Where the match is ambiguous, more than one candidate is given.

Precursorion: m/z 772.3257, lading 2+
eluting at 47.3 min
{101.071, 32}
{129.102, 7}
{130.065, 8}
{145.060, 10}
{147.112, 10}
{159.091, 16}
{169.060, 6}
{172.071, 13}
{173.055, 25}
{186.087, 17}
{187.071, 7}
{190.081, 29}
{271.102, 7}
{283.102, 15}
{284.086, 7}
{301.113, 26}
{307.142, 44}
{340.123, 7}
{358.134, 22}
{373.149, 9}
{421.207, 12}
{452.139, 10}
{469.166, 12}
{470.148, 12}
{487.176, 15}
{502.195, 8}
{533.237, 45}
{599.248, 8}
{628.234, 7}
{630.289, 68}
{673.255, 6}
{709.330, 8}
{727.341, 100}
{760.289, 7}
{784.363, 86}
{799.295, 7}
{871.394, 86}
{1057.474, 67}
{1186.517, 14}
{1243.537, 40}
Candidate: DGQGEWSGPPPEC[+57.0215]K, confident, 99%
Mods: carbamidomethylation on C13 | Mass error: -2.6 ppm | Share of listed intensity explained: 91% | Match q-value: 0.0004 | Neutral mass: 1542.637 Da | Order not shown by the fragments: D1-G2, P11-E12
What each peak is: y1 at 147.112 | y2 at 307.142 | y4 at 533.237 | y5 at 630.289 | y6 at 727.341 | y7 at 784.363 | y8 at 871.394 | y9 at 1057.474 | y10 at 1186.517 | y11 at 1243.537 | b2 at 173.055 | b3 at 301.113 | b4 at 358.134 | b5 at 487.176 | b6 at 673.255 | b7 at 760.289 | y1-H2O at 129.102 | y6-H2O at 709.330 | b3-H2O at 283.102 | b3-NH3 at 284.086 | b4-H2O at 340.123 | b5-H2O at 469.166 | b5-NH3 at 470.148 | b8-H2O at 799.295 | a2 at 145.060 | int(GE-H2O) at 169.060 | int(GQ) at 186.087 | int(GE) at 187.071 | int(GEW) at 373.149 | int(PPPE) at 421.207 | Imm-Q at 101.071 | Imm-W at 159.091

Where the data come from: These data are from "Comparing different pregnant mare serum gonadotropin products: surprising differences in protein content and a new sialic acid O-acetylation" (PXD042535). In terms of species, the sample is from Equus caballus. Conditions of this sample: material: pregnant mare serum gonadotropin product; product: company D. enzyme=trypsin. Instrument for these spectra: Q Exactive.